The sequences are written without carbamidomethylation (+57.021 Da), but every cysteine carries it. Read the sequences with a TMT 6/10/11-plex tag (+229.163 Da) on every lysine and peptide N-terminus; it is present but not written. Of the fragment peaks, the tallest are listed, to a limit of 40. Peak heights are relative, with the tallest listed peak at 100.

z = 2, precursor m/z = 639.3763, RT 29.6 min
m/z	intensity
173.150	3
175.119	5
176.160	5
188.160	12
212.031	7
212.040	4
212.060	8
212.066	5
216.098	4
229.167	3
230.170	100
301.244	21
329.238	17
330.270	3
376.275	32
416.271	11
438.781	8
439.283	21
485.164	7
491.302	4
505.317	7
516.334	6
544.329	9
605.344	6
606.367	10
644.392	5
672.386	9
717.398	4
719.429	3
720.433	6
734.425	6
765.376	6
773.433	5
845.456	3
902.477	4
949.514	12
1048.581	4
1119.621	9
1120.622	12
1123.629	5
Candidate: VSQQTEK [confident, 99%]
Mass error: -0.9 ppm | Intensity explained: 64% | Bond coverage: 6 of 6 | Protein match: Programmed cell death protein 5 (Pdcd5, P56812) | Protein positions: 99-105 | Taxon: Mus musculus | Precursor neutral mass: 1276.738 Da | Order not shown by the fragments: none
Labelled peaks: tag ion = 230.17, a1 = 301.24, b1 = 329.24, y1 = 376.28, b2 = 416.27, y2 = 505.32, a3 = 516.33, b3 = 544.33, y3 = 606.37, a4 = 644.39, b4 = 672.39, y4-NH3 = 717.40, y4 = 734.43, b5 = 773.43, y5-NH3 = 845.46, b6 = 902.48, y6 = 949.51

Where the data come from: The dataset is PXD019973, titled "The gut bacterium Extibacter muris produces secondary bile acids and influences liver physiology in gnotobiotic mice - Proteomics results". The specimen is from Mus musculus. Conditions of this sample: material: liver. The enzyme used for digestion was trypsin. Instrument: Q Exactive HF.